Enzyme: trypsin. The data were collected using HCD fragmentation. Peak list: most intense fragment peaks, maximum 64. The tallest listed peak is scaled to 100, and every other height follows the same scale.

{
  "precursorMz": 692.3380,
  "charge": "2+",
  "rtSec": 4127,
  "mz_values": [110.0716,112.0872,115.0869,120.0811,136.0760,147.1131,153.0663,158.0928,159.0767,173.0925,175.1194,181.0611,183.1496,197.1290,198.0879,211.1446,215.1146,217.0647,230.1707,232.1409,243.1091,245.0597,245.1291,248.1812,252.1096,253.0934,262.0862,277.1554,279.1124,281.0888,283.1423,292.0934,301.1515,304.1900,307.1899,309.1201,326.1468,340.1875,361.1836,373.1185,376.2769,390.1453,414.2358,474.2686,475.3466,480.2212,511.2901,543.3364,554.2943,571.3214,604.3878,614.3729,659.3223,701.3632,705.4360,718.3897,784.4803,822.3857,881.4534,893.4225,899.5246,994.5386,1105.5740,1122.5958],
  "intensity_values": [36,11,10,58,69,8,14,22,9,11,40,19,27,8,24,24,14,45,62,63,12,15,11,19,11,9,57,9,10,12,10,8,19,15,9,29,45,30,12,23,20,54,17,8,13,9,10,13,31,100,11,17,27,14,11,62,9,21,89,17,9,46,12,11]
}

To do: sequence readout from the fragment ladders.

With m/z 692.3380 and charge 2+, the precursor has a neutral mass of 1382.661 Da.

Here is the y series, read from the C-terminus and starting from water plus a proton (19.018):
y1 175.1194: +156.1016 = R
y2 232.1409: +57.0215 = G
y3 361.1836: +129.0427 = E
y4 474.2686: +113.0850 = L/I
y5 571.3214: +97.0528 = P
y6 718.3897: +147.0683 = F
y7 881.4534: +163.0637 = Y
y8 994.5386: +113.0852 = L/I
y9 1122.5958: +128.0572 = Q
The whole peptide (MH+) lies 261.07 above the last y ion, matching possibly C(+57.02) + T, or M(+15.99) + N

b ladder as read from the N-terminus, with a proton (1.007) as the base:
b2 262.0862: +261.0789 = possibly C(+57.02) + T, or M(+15.99) + N
b3 390.1453: +128.0591 = Q

Result: <gap 261.0789>QLYFPLEGR, incomplete where a mass is shown. Read L as L or I.

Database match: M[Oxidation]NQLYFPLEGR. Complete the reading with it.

261.0789: M[Oxidation]N, 261.078 by calculation
Total: 1382.665 Da calculated, 1382.661 Da from the precursor.

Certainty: near certain
Labelled peaks: 112.0872 is immonium R-NH3 | 120.0811 is immonium F | 136.0760 is immonium Y | 158.0928 is y1-NH3 | 175.1194 is y1 | 183.1496 is int. PL-CO | 198.0879 is b2-CH4SO | 211.1446 is int. PL | 215.1146 is y2-NH3 | 232.1409 is y2 | 243.1091 is int. NQ | 245.0597 is b2-NH3 | 245.1291 is int. FP | 262.0862 is b2 | 277.1554 is y5-H2O++ | 326.1468 is b3-CH4SO | 340.1875 is int. PLE | 361.1836 is y3 | 373.1185 is b3-NH3 | 390.1453 is b3 | 474.2686 is y4 | 554.2943 is y5-NH3 | 571.3214 is y5 | 701.3632 is y6-NH3 | 718.3897 is y6 | 881.4534 is y7 | 994.5386 is y8 | 1105.5740 is y9-NH3 | 1122.5958 is y9